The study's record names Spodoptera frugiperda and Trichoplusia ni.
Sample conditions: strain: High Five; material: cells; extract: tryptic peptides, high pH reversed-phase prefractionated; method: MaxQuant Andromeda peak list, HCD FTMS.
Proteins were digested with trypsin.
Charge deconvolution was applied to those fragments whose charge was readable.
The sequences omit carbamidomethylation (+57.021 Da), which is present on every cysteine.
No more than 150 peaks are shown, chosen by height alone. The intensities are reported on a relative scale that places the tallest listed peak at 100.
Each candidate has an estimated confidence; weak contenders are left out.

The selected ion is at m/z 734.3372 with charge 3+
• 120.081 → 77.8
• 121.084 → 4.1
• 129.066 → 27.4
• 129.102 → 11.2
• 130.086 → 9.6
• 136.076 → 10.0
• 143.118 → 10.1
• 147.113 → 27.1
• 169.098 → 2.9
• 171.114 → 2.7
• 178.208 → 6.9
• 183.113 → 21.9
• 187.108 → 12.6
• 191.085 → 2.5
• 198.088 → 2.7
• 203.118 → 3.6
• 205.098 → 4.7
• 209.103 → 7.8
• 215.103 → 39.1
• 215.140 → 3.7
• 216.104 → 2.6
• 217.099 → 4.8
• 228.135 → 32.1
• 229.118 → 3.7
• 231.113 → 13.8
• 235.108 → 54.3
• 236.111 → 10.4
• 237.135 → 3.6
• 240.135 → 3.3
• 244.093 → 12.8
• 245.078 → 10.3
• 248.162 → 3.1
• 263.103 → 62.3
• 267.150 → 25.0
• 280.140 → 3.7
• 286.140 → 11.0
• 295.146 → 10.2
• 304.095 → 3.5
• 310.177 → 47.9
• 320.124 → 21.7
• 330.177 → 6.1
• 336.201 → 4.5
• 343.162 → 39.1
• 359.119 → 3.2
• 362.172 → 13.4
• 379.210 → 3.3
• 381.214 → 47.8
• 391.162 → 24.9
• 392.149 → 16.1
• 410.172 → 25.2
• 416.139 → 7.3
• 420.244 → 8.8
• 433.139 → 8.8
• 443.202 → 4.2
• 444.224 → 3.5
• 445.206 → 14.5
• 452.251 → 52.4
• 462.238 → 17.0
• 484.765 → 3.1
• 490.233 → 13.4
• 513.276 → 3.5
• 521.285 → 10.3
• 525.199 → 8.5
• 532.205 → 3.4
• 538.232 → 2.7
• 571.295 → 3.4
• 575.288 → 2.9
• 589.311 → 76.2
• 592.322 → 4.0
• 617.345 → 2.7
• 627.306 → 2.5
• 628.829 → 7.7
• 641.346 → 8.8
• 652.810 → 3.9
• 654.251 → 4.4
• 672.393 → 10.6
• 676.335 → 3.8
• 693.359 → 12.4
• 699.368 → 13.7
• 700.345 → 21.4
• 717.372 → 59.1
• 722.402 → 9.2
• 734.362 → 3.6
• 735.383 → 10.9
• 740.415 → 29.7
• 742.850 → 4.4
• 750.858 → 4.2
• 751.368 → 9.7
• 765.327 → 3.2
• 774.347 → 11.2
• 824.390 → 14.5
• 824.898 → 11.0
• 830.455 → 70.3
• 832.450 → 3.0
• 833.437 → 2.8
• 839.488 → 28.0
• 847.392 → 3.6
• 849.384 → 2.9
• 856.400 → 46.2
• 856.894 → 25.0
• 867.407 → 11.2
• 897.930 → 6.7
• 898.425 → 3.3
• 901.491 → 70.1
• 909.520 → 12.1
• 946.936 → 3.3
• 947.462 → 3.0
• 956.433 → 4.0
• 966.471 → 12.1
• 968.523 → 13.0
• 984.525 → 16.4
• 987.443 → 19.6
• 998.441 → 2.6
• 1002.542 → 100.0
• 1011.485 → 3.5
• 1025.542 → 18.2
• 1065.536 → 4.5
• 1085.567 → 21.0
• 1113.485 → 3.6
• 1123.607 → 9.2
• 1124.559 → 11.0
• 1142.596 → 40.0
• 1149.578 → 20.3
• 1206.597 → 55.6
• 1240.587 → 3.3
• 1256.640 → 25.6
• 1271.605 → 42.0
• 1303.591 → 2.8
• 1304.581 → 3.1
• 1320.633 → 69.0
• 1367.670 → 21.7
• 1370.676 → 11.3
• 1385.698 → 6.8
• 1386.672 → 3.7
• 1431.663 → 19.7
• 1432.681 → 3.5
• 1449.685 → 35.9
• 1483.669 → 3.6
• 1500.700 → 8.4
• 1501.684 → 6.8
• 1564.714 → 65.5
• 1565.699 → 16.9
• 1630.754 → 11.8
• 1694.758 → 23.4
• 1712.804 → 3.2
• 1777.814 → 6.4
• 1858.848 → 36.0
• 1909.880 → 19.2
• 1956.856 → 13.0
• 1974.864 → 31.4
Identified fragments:
120.081 Imm-F
121.084 Imm-F 13C
129.066 b2
129.102 y1-H2O
130.086 y1-NH3
136.076 Imm-Y
143.118 AV-CO internal
147.113 y1
171.114 AV internal
187.108 VD-CO internal
209.103 HA internal
215.103 VD internal
216.104 VD internal 13C
228.135 b3
235.108 AY internal
236.111 AY internal 13C
244.093 EN internal
245.078 DE internal
263.103 DF internal
267.150 FF-CO internal
280.140 HAA internal
286.140 AVD internal
295.146 FF internal
310.177 y2
343.162 b4
359.119 DEN internal
362.172 VDF internal
379.210 LQH internal
381.214 y3
392.149 FDE internal
410.172 DFF internal
416.139 DENG internal
443.202 HAAY internal
452.251 y4
462.238 a5
490.233 b5
525.199 DFFD internal
575.288 y10 2+
589.311 y5
700.345 y6-NH3
717.372 y6
774.347 y14-NH3 2+
824.390 y15-CH4SO 2+
824.898 y15-CH4SO 2+ 13C
830.455 y7
847.392 y15-H2O 2+
856.400 y15 2+
901.491 y8
984.525 y9-H2O
987.443 y17 2+
1002.542 y9
1142.596 y11-CH4SO
1149.578 y10
1206.597 y11
1256.640 y12-CH4SO
1320.633 y12
1431.663 y13-H2O
1449.685 y13
1564.714 y14
1694.758 y15-NH3
1858.848 y16
1909.880 y17-CH4SO
1956.856 y17-NH3
Candidate: GAVDFFDENGM[Oxidation]TALQHAAYK
Confidence: 99%
Mods: oxidation on M11
Formula: C97H141N25O32S
Share of listed intensity explained: 70%
Bond coverage: 18 of 19
Protein match: Ankyrin repeat and MYND domain-containing protein 2 (LOC113491766, A0A7E5V8W6)
Residues: 36-55